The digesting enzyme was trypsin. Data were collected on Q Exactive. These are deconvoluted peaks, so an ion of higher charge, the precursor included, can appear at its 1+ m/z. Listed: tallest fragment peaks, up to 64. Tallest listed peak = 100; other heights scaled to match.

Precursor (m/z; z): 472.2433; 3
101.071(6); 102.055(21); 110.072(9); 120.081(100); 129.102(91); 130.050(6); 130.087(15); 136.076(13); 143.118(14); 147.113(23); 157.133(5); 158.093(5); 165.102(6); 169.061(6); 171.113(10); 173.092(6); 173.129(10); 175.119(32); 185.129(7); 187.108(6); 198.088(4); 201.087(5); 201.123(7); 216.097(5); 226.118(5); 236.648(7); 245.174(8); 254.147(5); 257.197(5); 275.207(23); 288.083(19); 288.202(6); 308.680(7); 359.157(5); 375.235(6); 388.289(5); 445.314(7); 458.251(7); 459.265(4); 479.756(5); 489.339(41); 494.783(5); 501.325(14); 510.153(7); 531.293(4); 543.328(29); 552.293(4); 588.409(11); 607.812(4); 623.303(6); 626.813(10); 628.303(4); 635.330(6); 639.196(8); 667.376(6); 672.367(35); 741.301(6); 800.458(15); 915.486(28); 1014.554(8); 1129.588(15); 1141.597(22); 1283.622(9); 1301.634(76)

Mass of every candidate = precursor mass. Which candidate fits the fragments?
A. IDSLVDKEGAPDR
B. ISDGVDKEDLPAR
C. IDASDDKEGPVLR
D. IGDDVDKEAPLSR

Answer: D
Series b and y, matched ions: 2 for A, 4 for B, 3 for C and 12 for D.

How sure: secure
Fragment assignments:
  175.12 y1
  375.24 y3
  236.65 y4(2+)
  543.33 y5
  672.37 y6
  800.46 y7
  915.49 y8
  458.25 y8(2+)
  1014.55 y9
  1129.59 y10
  1301.63 y12
  171.11 b2
  158.09 y1-NH3
  1283.62 y12-H2O
  143.12 a2
  288.08 internal-GDD
  102.06 E immonium